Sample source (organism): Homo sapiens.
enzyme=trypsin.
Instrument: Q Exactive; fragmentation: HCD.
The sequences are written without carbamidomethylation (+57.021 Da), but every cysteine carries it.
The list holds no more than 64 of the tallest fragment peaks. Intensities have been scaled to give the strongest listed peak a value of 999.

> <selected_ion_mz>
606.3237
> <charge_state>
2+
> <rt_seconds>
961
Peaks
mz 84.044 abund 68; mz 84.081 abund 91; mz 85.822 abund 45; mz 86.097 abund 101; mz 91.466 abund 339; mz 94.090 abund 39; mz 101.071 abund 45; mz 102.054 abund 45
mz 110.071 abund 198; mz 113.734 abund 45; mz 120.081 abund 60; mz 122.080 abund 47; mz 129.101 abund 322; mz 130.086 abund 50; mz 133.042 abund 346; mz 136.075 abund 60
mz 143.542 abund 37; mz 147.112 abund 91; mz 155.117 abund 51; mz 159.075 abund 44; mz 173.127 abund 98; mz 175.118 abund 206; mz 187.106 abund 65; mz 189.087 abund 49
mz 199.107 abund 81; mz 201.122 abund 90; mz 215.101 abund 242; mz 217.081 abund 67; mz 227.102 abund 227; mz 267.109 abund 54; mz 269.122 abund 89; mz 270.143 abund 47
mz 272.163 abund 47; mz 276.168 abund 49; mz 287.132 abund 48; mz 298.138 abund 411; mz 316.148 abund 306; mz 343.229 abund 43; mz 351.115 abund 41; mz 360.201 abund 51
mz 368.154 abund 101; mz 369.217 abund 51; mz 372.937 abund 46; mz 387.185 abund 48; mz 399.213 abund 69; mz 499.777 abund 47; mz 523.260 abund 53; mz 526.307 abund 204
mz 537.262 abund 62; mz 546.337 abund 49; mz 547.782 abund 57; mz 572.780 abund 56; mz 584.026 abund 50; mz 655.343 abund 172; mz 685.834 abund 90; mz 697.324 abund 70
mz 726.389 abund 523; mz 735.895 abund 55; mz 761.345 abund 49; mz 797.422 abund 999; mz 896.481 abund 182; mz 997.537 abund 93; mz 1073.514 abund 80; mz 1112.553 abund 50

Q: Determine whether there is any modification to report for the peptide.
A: Nope.

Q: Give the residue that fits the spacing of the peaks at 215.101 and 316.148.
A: A difference of 101.047 is observed; it matches threonine (T), residue mass 101.048.

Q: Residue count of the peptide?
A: The peptide is 11 residues long.

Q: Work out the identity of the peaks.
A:
y1 +R 175.12
y2 +T 276.17
y4 +HL 526.31
y5 +E 655.34
y6 +A 726.39
y7 +A 797.42
y7++ 399.21
y8 +V 896.48
y9 +T 997.54
y10 +D 1112.55
b2 +VD 215.10
b3 +T 316.15
y10-H2O++ 547.78
b3-H2O 298.14
a2 187.11
internal TV-CO 173.13
internal DT-CO 189.09
internal TV 201.12
internal DT 217.08
internal EH 267.11
internal DTVA 387.19
E-H2O immonium 84.04
L/I immonium 86.10
E immonium 102.05
H immonium 110.07

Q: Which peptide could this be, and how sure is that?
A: VDTVAAEHLTR
Reliability: 0.99

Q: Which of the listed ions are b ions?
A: b2 and b3.